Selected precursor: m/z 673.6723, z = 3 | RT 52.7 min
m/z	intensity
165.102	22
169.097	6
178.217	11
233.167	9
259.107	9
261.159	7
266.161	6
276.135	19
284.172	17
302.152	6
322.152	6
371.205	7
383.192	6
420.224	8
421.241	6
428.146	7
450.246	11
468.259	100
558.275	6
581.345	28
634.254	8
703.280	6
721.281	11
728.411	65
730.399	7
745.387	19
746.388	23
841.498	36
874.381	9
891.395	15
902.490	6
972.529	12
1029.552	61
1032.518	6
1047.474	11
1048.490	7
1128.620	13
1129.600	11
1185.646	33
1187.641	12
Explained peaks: y2 (284.172), y3 (371.205), y4 (468.259), y5 (581.345), y6 (728.411), y7 (841.498), y8 (972.529), y9 (1029.552), y10 (1128.620), y11 (1185.646), b2 (276.135), b5 (634.254), b6 (721.281), b8 (891.395), b10 (1047.474), y2-H2O (266.161), y4-H2O (450.246), b2-NH3 (259.107), b6-H2O (703.280), LF-CO internal (233.167), LF internal (261.159), GML internal (302.152), PSH internal (322.152)
Match: FQENDSIGVGMLFLPSHK (confidence 99%)
Theoretical neutral mass: 2017.9931 Da
Error: +1.0 ppm
Intensity explained: 74%
Bonds covered: 13 of 17
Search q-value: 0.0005
Precursor neutral mass: 2017.995 Da

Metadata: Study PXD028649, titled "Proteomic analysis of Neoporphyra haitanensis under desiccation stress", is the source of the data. The biological material was derived from Pyropia haitanensis. Sample conditions: material: thalli; treatment: desiccation to 5% relative water content. Digestion enzyme: trypsin. The spectra come from Orbitrap Fusion Lumos, and fragmentation was by HCD.